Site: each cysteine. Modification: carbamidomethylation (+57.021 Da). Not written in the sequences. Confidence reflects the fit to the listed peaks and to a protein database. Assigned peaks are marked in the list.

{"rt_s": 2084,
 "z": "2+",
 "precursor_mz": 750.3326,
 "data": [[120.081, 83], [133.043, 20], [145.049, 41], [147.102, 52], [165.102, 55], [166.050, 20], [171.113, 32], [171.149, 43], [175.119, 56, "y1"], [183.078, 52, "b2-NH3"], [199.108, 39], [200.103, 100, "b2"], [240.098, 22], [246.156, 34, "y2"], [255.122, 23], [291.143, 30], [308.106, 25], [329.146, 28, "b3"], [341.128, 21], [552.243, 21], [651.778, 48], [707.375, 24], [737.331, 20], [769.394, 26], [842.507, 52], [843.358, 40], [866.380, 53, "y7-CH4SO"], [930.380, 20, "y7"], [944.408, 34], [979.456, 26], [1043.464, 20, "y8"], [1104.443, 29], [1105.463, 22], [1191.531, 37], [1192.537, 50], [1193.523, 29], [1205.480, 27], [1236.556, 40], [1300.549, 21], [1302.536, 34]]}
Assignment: AQEQLENM[+15.9949]MYAR
Est. probability: 0.50
Alternative assignments: AQEQLENMM[+15.9949]YAR (confidence 0.45)

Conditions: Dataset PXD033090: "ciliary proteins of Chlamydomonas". Organism of origin: Chlamydomonas reinhardtii. Sample conditions: strain: 21gr (CC-1690, mt+); genotype: wild type; material: cilia. The digest was prepared with trypsin. Instrument used: Q Exactive HF. Fragmentation used: HCD.